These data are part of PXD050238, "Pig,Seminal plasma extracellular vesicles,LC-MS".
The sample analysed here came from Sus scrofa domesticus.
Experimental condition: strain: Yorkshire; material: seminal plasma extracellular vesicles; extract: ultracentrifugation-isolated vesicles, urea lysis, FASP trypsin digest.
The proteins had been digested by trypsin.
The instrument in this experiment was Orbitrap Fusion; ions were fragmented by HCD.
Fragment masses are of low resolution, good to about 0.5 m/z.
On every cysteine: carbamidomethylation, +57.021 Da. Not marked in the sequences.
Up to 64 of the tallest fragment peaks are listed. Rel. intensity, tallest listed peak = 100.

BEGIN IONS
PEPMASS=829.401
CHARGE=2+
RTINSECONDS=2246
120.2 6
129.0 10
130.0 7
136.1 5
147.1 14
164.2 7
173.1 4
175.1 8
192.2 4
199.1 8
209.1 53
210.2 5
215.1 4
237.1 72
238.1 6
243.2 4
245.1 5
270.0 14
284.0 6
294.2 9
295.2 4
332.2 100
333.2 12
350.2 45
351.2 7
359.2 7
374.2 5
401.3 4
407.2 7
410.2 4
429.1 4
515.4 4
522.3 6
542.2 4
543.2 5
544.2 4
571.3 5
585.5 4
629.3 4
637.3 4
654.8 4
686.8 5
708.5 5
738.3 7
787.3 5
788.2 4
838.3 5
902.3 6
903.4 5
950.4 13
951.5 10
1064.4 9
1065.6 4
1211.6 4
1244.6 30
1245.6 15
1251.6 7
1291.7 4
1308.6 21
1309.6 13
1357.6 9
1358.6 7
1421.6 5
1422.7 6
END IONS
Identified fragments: y1 +K 147.1, y2 +F 294.2, y3 +L 407.2, y4 +D 522.3, y5 +D 637.3, y6 +T 738.3, y8 +PN[Deamidated] 950.4, y9 +N 1064.4, y10 +M[Oxidation] 1211.6, y11 +P 1308.6, y11(2+) 654.8, y12 +I 1421.6, b2 +HV 237.1, b3 +I 350.2, b6 +PM[Oxidation]N 708.5, b11 1251.6, y1-H2O 129.0, b3-H2O 332.2, b7-H2O 787.3, b8-H2O 902.3, a2 209.1, imm. F 120.2, b3 iso1 351.2, y8 iso1 951.5, y9 iso1 1065.6, y11 iso1 1309.6
Peptide candidates:
- HVIPM[Oxidation]NPN[Deamidated]TDDLFK - very high
Modifications: oxidation on M5 and deamidation on N8
Chemical formula: C73H112N18O24S
Calculated monoisotopic mass: 1656.7818 Da
Bond coverage: 11 of 13
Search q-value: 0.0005
Observed mass: 1656.787 Da